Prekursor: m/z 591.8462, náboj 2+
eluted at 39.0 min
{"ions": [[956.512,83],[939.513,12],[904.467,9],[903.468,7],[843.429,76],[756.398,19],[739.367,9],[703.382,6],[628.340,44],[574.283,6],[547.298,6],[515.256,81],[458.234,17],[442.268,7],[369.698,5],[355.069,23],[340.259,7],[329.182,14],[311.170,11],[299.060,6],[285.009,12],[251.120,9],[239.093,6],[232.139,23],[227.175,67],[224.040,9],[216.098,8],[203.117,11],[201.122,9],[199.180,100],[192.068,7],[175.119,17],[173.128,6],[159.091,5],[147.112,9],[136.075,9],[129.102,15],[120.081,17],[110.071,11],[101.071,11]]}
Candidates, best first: {"LILSQLGPEGR": "confident, 99%"}
PTMs: none
Molecular formula: C52H91N15O16
Calculated mass: 1181.6768 Da
Precursor error: +0.9 ppm
Bonds covered: 8 of 10
Precursor neutral mass: 1181.678 Da
Identified fragments: 175.119: y1, 232.139: y2, 458.234: y4, 515.256: y5, 628.340: y6, 756.398: y7, 843.429: y8, 956.512: y9, 227.175: b2, 340.259: b3, 739.367: y7-NH3, 369.698: y7-H2O 2+, 199.180: a2, 173.128: int LS-CO, 201.122: int LS, 216.098: int SQ, 311.170: int LSQ-H2O, 329.182: int LSQ, 442.268: int ILSQ, 101.071: immonium Q

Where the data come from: Proteins were digested with trypsin. Instrument: Q Exactive HF.